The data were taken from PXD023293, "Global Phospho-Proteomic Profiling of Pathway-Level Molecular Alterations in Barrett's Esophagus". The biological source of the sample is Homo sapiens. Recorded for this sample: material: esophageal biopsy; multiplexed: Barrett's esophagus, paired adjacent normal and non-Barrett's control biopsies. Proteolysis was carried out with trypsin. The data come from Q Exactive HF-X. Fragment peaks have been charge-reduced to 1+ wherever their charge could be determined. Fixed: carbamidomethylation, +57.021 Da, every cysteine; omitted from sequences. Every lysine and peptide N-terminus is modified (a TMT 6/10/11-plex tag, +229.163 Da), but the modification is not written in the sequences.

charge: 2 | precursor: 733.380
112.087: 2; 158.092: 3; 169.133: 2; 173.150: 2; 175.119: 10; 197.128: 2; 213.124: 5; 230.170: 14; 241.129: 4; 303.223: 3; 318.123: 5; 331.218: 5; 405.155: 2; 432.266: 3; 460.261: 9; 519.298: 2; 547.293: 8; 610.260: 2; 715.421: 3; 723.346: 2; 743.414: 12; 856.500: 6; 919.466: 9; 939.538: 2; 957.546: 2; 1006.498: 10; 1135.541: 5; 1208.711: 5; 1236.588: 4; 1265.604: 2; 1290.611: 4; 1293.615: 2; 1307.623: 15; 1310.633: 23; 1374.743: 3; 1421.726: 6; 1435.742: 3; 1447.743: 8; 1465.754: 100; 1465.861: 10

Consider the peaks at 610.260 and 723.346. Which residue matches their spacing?
The interval measures 113.086 and matches leucine or isoleucine (L/I), residue mass 113.084.

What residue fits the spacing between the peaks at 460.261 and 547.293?
The peaks are 87.032 apart, matching serine (S) with residue mass 87.032.

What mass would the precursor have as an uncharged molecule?
From (m/z − 1.00728) × 2 we get 1464.745 Da.

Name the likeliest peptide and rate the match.
TESPVLTSSCR, probability 0.99

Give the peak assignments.
immonium R-NH3	112.087
y1-NH3	158.092
y1	175.119
whole tag	230.170
a1	303.223
y2-NH3	318.123
b1	331.218
y3-NH3	405.155
a2	432.266
b2	460.261
a3	519.298
b3	547.293
y5	610.260
a5	715.421
y6	723.346
b5	743.414
b6	856.500
y8	919.466
b7-H2O	939.538
b7	957.546
y9	1006.498
y10	1135.541
prec	1465.754

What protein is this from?
Protein unc-45 homolog A (UNC45A, Q9H3U1), residues 654 to 664.

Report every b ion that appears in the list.
b1, b2, b3, b5, b6 and b7.

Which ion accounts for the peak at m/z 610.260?
Peak m/z 610.260 -> y5: the last 5 residues (TSSCR), charge 1+.